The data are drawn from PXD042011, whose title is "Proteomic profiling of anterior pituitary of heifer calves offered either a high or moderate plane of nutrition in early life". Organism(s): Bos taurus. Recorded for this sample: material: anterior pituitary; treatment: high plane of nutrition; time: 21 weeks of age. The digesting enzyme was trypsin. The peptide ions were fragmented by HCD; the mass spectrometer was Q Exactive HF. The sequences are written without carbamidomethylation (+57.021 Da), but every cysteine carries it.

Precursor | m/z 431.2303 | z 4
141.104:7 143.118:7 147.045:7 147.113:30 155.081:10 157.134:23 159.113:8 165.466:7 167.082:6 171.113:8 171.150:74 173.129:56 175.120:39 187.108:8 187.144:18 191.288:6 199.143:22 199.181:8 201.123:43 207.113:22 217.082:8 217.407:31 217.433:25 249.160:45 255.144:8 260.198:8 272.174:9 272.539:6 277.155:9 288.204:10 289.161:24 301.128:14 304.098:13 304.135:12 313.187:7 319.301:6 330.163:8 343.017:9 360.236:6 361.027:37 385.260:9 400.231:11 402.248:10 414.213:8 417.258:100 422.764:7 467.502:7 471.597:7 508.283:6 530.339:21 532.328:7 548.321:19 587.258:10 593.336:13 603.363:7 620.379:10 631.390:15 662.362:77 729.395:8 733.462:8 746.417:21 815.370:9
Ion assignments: y1 = 147.11, a2 = 249.16, b2 = 277.16, y3 = 360.24, y4-NH3 = 400.23, int(LYH) = 414.21, y4 = 417.26, y5 = 530.34, y6 = 631.39, y7-NH3 = 729.40, y7 = 746.42
Top hit: YLYHGQTLDTLGGRK - 99%
Modifications: none; Formula: C77H120N22O23; Precursor mass error: +1.4 ppm; Cleavages seen: 7 of 14; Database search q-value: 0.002; Source protein: Transforming growth factor-beta-induced protein ig-h3 (TGFBI, P55906); Protein positions: 448-462; Protein's organism: Bos taurus